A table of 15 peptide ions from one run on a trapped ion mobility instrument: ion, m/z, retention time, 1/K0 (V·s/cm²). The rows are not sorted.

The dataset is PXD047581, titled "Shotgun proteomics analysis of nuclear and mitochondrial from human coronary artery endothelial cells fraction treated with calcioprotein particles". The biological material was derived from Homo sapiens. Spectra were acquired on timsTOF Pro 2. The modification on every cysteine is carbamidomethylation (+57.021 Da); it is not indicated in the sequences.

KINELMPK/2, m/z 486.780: 13.1 min, 1/K0 0.823
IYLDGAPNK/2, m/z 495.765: 20.7 min, 1/K0 0.843
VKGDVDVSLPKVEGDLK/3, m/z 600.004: 26.9 min, 1/K0 0.919
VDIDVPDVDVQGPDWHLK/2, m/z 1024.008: 42.7 min, 1/K0 1.165
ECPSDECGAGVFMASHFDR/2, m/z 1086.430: 29.6 min, 1/K0 1.199
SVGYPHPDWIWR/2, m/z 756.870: 36.0 min, 1/K0 0.989
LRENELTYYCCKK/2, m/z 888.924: 13.5 min, 1/K0 1.110
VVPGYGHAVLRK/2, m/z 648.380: 11.8 min, 1/K0 0.969
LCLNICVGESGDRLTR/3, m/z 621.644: 31.8 min, 1/K0 0.888
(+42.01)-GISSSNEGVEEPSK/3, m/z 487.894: 14.7 min, 1/K0 0.785
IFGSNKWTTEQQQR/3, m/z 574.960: 16.9 min, 1/K0 0.796
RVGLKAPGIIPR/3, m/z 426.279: 19.1 min, 1/K0 0.791
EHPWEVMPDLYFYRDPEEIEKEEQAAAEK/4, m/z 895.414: 44.3 min, 1/K0 1.027
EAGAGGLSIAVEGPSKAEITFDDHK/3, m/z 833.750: 33.6 min, 1/K0 1.078
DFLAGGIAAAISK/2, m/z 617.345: 43.4 min, 1/K0 0.993